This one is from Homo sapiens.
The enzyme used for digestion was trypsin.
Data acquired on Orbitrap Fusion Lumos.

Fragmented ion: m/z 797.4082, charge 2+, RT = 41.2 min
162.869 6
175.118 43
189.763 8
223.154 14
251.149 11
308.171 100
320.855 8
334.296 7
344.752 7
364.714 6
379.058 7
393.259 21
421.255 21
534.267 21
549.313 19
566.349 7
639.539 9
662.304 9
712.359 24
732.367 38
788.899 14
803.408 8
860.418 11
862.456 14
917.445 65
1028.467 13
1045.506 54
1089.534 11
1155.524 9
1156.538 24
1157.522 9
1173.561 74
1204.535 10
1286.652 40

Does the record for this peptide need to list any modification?
None to report.

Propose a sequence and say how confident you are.
LGHLQQGGAPTPFDR (99%)

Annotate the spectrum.
mz,ion
175.118,y1
223.154,int HL-CO
251.149,int HL
308.171,b3
393.259,a4
421.255,b4
534.267,y4
549.313,b5
712.359,y13++
732.367,y6
788.899,parent-NH3++
803.408,y7
860.418,y8
862.456,b9
917.445,y9
1028.467,y10-NH3
1045.506,y10
1156.538,y11-NH3
1173.561,y11
1286.652,y12

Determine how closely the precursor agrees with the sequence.
The error is -2.6 ppm, given a calculated m/z of 797.4102.

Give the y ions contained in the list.
y1, y4, y6, y7, y8, y9, y10, y11, y12 and y13.

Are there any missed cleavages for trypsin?
None.